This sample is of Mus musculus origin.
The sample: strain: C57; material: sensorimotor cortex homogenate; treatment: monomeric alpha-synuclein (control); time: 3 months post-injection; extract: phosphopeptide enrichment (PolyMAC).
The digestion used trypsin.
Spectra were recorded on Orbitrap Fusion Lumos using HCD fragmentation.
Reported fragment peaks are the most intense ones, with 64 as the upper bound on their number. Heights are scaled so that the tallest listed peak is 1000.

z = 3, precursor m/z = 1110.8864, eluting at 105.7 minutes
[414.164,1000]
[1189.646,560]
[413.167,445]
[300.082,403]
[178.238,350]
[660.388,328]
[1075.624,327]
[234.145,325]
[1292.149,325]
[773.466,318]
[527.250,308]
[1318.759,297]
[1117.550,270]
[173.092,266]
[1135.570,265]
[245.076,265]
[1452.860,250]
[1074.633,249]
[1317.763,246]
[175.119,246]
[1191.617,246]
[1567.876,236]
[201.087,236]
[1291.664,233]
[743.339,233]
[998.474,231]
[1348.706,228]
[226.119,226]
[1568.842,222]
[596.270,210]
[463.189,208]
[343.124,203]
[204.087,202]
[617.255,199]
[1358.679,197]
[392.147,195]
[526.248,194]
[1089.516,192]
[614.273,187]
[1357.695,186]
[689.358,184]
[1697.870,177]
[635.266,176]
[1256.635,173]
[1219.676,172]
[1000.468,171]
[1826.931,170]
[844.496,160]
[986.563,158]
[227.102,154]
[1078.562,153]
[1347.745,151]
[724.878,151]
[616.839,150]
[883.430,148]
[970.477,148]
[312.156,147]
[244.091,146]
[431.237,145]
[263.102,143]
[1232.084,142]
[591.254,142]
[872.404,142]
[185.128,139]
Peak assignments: 1189.646 = y(10), 660.388 = y(5), 1292.149 = y(22)++, 773.466 = y(6), 1318.759 = y(11) isotope, 173.092 = b(2), 1135.570 = y(19)++, 1074.633 = y(9), 1317.763 = y(11), 175.119 = y(1), 1567.876 = y(13), 1348.706 = y(23)++, 617.255 = b(6)-H2O, 392.147 = internal FDE, 635.266 = b(6), 1256.635 = y(21)++
Call: TAFDEAIAELDTLN(deam)EESYKDSTLIMQLLR
Certainty: doubtful